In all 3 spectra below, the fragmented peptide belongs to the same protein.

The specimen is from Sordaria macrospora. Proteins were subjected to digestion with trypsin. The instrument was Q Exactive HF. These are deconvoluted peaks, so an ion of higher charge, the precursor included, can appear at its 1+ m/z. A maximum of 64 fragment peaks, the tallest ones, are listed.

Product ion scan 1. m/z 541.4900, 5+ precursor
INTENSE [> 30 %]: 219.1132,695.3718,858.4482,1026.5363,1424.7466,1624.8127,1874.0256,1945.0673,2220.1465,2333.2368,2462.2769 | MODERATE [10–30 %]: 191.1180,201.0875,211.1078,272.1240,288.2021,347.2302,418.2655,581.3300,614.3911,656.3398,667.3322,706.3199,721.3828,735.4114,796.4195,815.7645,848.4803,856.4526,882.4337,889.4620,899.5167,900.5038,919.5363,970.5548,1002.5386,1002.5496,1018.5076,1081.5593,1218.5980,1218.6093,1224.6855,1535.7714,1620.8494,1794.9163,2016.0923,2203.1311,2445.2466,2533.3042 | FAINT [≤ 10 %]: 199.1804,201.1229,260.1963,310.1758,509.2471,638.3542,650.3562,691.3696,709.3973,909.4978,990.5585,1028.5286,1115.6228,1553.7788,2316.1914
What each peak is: 260.1963 -> y2; 347.2302 -> y3; 418.2655 -> y4; 581.3300 -> y5; 695.3718 -> y6; 796.4195 -> y7; 909.4978 -> y8; 1081.5593 -> y10; 1218.6093 -> y11; 2220.1465 -> y20; 2333.2368 -> y21; 2462.2769 -> y22; 2533.3042 -> y23; 1794.9163 -> b17; 201.1229 -> y4-NH3^2; 2203.1311 -> y20-NH3; 2316.1914 -> y21-NH3; 2445.2466 -> y22-NH3; 201.0875 -> int. AE; 272.1240 -> int. AAE
Top candidate: VAAELGDRPNVHILHGDLTNYASLK (near certain)

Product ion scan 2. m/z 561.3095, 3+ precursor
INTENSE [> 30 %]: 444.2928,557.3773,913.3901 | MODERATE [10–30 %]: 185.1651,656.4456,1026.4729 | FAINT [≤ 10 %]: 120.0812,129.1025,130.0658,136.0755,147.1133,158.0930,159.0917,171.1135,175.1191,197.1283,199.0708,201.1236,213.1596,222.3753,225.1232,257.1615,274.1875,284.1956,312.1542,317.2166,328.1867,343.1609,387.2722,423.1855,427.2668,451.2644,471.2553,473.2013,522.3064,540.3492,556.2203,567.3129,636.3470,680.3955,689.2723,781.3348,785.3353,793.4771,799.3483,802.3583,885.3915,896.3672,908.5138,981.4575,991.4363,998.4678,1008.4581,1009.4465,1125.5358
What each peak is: 175.1191 -> y1; 274.1875 -> y2; 387.2722 -> y3; 444.2928 -> y4; 557.3773 -> y5; 656.4456 -> y6; 225.1232 -> b2; 312.1542 -> b3; 556.2203 -> b5; 799.3483 -> b7; 913.3901 -> b8; 1026.4729 -> b9; 1125.5358 -> b10; 158.0930 -> y1-NH3; 257.1615 -> y2-NH3; 427.2668 -> y4-NH3; 540.3492 -> y5-NH3; 423.1855 -> b4-H2O; 781.3348 -> b7-H2O; 896.3672 -> b8-NH3; 1008.4581 -> b9-H2O; 1009.4465 -> b9-NH3; 197.1283 -> a2; 885.3915 -> a8; 171.1135 -> int. IG; 185.1651 -> int. LV-CO; 201.1236 -> int. LS; 213.1596 -> int. LV; 284.1956 -> int. IGL; 343.1609 -> int. DNL; 471.2553 -> int. KDNL; 473.2013 -> int. DKDN
Top candidate: (pyro)-QLSEDKDNLVIGLVR (near certain)

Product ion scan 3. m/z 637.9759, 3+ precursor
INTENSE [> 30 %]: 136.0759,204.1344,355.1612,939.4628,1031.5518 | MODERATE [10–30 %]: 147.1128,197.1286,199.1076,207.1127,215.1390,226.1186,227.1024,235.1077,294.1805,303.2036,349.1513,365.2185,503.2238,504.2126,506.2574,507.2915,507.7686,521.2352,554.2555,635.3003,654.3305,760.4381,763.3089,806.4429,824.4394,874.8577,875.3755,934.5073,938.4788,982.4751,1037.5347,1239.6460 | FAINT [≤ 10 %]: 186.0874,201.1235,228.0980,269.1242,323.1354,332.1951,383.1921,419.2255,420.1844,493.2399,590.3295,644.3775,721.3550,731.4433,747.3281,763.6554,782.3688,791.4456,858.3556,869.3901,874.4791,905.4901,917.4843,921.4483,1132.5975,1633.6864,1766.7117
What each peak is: 147.1128 -> y1; 204.1344 -> y2; 303.2036 -> y3; 507.2915 -> y5; 654.3305 -> y6; 824.4394 -> y8; 938.4788 -> y9; 1037.5347 -> y10; 235.1077 -> b2; 349.1513 -> b3; 420.1844 -> b4; 521.2352 -> b5; 747.3281 -> b7; 875.3755 -> b8; 590.3295 -> y6-CH4SO; 760.4381 -> y8-CH4SO; 874.4791 -> y9-CH4SO; 921.4483 -> y9-NH3; 503.2238 -> b5-H2O; 504.2126 -> b5-NH3; 858.3556 -> b8-NH3; 207.1127 -> a2; 493.2399 -> a5; 355.1612 -> int. PEQ; 136.0759 -> imm Y
Top candidate: YANATPEQVNGLM(ox)GFVGK (very likely)

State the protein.
Short chain dehydrogenase (SMACR_01191, A0A8S8ZXZ9).

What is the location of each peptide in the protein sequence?
QLSEDKDNLVIGLVR (20-34), VAAELGDRPNVHILHGDLTNYASLK (43-67), YANATPEQVNGLMGFVGK (207-224).

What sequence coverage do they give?
Coverage 21% (58/272 residues).